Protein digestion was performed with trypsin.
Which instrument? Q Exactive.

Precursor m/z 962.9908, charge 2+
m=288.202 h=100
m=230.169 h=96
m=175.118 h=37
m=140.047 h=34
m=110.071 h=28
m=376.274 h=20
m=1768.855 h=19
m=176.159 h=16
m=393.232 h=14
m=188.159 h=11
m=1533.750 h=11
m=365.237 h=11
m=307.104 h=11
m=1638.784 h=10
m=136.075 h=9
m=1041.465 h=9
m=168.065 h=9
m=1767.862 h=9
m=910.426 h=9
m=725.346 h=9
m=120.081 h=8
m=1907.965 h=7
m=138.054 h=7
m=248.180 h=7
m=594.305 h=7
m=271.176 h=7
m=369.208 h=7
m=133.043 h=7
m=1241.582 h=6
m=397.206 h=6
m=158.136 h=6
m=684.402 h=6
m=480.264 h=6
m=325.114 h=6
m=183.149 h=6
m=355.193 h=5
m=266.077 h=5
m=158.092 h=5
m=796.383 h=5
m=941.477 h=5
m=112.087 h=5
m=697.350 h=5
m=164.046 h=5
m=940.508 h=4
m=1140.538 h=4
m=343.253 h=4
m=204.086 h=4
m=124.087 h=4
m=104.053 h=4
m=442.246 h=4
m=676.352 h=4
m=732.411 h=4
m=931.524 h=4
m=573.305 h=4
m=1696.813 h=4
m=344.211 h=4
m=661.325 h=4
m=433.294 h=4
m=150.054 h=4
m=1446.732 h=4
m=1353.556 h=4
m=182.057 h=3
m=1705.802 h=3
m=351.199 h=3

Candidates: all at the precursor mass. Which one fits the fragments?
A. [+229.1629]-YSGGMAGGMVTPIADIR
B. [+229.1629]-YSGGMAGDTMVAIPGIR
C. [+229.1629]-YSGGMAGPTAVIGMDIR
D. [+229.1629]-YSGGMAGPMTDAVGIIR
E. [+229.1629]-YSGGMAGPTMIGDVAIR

Option A. The b and y ion matches total 12 for A, 7 for B, 7 for C, 7 for D and 7 for E.

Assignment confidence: 0.99
Fragment ions:
175.12: y(1)
288.20: y(2)
684.40: y(6)
393.23: b(1)
480.26: b(2)
594.31: b(4)
725.35: b(5)
796.38: b(6)
910.43: b(8)
1041.47: b(9)
1140.54: b(10)
1241.58: b(11)
158.09: y(1)-17
271.18: y(2)-17
365.24: a(1)
697.35: a(5)
397.21: int. PIAD
104.05: imm(M)
112.09: imm(R-17)
136.08: imm(Y)
230.17: intact tag